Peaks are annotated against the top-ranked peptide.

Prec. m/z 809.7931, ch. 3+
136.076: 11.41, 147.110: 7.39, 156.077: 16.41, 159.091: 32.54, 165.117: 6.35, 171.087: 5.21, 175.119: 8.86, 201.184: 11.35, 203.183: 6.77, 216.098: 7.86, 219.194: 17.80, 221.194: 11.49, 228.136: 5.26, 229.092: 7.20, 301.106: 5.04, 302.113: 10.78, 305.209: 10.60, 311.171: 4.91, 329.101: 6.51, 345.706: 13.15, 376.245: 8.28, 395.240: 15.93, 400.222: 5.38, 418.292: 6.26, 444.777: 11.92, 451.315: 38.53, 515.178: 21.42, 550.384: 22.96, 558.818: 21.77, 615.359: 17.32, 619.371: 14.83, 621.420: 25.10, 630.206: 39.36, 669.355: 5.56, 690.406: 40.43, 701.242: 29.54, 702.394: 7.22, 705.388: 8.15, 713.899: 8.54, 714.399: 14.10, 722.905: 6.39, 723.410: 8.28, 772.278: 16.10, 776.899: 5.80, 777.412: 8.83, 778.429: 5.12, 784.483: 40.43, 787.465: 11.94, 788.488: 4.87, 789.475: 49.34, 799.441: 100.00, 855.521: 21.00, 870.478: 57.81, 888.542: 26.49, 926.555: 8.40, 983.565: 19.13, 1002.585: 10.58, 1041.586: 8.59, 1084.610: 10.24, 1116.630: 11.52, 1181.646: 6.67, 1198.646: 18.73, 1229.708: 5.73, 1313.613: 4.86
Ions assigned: 175.119 is y1+ | 216.098 is NT internal | 228.136 is NL internal | 229.092 is NN internal | 376.245 is b1+ | 400.222 is y8++ | 615.359 is y6+ | 619.371 is b4+ | 690.406 is b5+ | 702.394 is y7+ | 789.475 is b6+ | 799.441 is y8+ | 870.478 is y9+ | 888.542 is b7+ | 983.565 is y10+ | 1002.585 is b8+ | 1084.610 is y11+ | 1116.630 is b9+ | 1198.646 is y12+ | 1229.708 is b10+
Suggested sequence: (+304.21)-ATAAAVVNNLNTLAPSAAVQAR
ID confidence: 99%
Other candidates: none close
Modified residues: an iTRAQ 8-plex tag on the N-terminus
Chemical formula: C97[13C]7H179N32[15N]O33
Bond coverage: 15 of 21
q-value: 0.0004
Source protein: GYF domain-containing protein (PTTT1_LOCUS45594, A0A8J9SV53)
Residues: 855-876
Residues whose order the peaks leave open: T2-A4, A17-A21

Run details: Sample species: Phaeodactylum tricornutum. Experimental condition: material: cells. The peptides result from digestion with trypsin. The peptides were measured on LTQ Orbitrap Velos.